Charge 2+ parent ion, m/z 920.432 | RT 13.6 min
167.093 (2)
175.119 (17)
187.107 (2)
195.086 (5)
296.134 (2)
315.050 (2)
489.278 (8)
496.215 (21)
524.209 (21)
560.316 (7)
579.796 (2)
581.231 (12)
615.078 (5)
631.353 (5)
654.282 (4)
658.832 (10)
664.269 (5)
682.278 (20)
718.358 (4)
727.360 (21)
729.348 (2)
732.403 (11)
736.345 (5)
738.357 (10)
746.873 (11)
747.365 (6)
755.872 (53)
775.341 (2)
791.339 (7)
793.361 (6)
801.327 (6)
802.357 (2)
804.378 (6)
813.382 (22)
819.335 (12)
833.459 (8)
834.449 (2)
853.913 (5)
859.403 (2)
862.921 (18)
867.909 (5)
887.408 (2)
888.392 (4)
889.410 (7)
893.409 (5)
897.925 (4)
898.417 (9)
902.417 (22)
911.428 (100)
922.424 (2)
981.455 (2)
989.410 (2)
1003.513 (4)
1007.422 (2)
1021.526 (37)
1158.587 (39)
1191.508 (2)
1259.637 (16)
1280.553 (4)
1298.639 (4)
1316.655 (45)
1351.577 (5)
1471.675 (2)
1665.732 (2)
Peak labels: 911.43 precursor-H2O++, 755.87 y16++, 1316.66 y14, 1158.59 y12, 1021.53 y11, 813.38 y17++, 524.21 b5, 496.22 a5, 727.36 y15++, 682.28 b7, 862.92 y18++, 175.12 y1, 1259.64 y13, 581.23 b6, 819.34 b8, 746.87 y16-H2O++, 732.40 y8, 658.83 y14++, 489.28 y5, 560.32 y6, 791.34 a8, 747.37 y16-NH3++, 801.33 b8-H2O, 804.38 y17-H2O++, 631.35 y7, 195.09 internal-GH, 1351.58 b14, 853.91 y18-H2O++, 664.27 b7-H2O, 1298.64 y14-H2O, 654.28 a7, 1280.55 b13, 718.36 y15-H2O++, 1003.51 y11-H2O, 1665.73 b18, 1191.51 b12-H2O, 187.11 a2, 989.41 b10-H2O, 1007.42 b10, 579.80 y12++, 167.09 internal-GH-CO, 296.13 internal-HGT
Match: DVDGHGTHTSTTAAGSAVR
Posterior probability: 99%
Alternatives: -
Formula: C73H118N26O30; Monoisotopic mass: 1838.8507 Da; Intensity explained: 84%; Bonds covered: 14 of 18; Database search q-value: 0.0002; Precursor neutral mass: 1838.849 Da

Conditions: Species sampled: Arabidopsis thaliana. Conditions of this sample: strain: Columbia-0; material: germinating seeds; genotype: wild type; extract: total protein, chloroform/methanol precipitation, tryptic digest. The proteins had been digested by trypsin. Instrument and fragmentation method: Q Exactive HF, HCD.